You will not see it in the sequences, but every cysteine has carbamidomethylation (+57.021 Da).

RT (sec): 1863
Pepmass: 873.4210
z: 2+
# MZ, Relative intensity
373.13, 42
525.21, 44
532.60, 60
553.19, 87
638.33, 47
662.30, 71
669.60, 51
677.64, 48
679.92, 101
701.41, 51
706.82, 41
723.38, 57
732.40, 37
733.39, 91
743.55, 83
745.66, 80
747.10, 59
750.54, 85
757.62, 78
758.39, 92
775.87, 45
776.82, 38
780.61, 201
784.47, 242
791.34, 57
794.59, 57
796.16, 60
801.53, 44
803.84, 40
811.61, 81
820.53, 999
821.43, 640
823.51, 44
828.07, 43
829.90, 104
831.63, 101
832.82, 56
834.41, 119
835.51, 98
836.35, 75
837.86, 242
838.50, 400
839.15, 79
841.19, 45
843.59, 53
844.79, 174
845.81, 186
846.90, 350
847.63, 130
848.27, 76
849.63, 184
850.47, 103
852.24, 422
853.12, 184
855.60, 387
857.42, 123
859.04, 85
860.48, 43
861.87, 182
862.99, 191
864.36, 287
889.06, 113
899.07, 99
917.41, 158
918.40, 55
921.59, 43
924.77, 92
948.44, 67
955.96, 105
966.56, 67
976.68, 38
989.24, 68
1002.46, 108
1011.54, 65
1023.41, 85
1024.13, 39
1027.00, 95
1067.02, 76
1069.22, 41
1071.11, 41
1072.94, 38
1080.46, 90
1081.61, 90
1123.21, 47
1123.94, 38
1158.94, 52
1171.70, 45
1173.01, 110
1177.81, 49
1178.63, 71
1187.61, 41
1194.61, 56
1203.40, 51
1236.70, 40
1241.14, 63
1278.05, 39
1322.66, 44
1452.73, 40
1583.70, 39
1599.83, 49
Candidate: YFLELYHGPTCAFK
Reliability: 90%
Modifications: only the fixed ones | Calculated mass: 1744.8283 Da | Cleavages seen: 7 of 13 | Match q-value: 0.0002
Interpreted peaks:
723.38  y6
780.61  y7
801.53  a6
811.61  b6-H2O
917.41  y8
918.40  y8 isotope
966.56  b7
1080.46  y9
1322.66  y11
1452.73  b12
1599.83  b13

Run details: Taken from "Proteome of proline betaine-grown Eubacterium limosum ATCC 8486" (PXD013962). Source species: Eubacterium limosum. Enzymatic digestion was performed using trypsin. Note that the instrument was Orbitrap Fusion. Fragment m/z values are accurate only to about 0.5.